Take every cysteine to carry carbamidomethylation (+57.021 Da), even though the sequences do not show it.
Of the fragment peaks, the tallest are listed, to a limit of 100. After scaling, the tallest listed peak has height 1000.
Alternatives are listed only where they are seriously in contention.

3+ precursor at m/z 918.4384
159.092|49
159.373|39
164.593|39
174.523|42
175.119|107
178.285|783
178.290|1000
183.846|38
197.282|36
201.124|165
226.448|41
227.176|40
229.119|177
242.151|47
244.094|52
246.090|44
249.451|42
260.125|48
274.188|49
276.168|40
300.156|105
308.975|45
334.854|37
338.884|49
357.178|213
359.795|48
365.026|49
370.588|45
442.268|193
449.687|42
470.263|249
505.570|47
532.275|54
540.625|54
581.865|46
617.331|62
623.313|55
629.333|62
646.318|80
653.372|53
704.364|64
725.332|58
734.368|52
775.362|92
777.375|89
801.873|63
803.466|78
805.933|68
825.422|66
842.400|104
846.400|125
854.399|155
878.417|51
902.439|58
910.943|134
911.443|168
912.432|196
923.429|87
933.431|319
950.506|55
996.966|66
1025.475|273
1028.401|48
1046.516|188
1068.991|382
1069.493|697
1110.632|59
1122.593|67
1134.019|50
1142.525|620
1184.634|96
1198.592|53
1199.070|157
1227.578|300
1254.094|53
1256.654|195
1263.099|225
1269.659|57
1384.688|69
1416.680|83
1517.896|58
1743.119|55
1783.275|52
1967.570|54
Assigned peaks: y1+ 175.12, a2+ 201.12, int(IL) 227.18, b2+ 229.12, int(LAG) 242.15, int(EN) 244.09, y2+ 274.19, b3+ 300.16, b4+ 357.18, a5+ 442.27, b5+ 470.26, y4+ 532.28, b6+ 617.33, y5+ 646.32, b7+ 704.36, y6+ 775.36, y13++ 777.38, y22+++ 842.40, y7+ 846.40, b15++ 854.40, b16++ 910.94, b16++ M+1 911.44, precursor-H2O+++ 912.43, y15++ 923.43, y8+ 933.43, y16++ 996.97, y17++ 1025.48, y9+ 1046.52, y18++ 1068.99, y18++ M+1 1069.49, y19-NH3++ 1134.02, y19++ 1142.53, y20++ 1199.07, y21++ 1227.58, y22-H2O++ 1254.09, y11+ 1256.65, y22++ 1263.10, y12+ 1416.68
Best match: DLAGLFSGFYEHCPILSAENEEVR [0.99]
Modified residues: only the fixed ones
Elemental formula: C122H181N31O40S
Monoisotopic mass: 2752.2803 Da
Mass error: +4.8 ppm
Share of listed intensity explained: 61%
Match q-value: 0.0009
Protein: Arginine--tRNA ligase (argS, Q8XCH2)
Position in protein: 525-548
Protein's organism: Escherichia coli
Neutral mass: 2752.293 Da
Peptide ends: one end was not made by the enzyme

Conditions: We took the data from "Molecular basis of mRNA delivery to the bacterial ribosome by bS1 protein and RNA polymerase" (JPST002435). Origin (species): Escherichia coli. Recorded for this sample: fraction: peptide SEC fraction 8. Cleavage enzyme: trypsin. Which instrument and fragmentation? Orbitrap Fusion Lumos and HCD.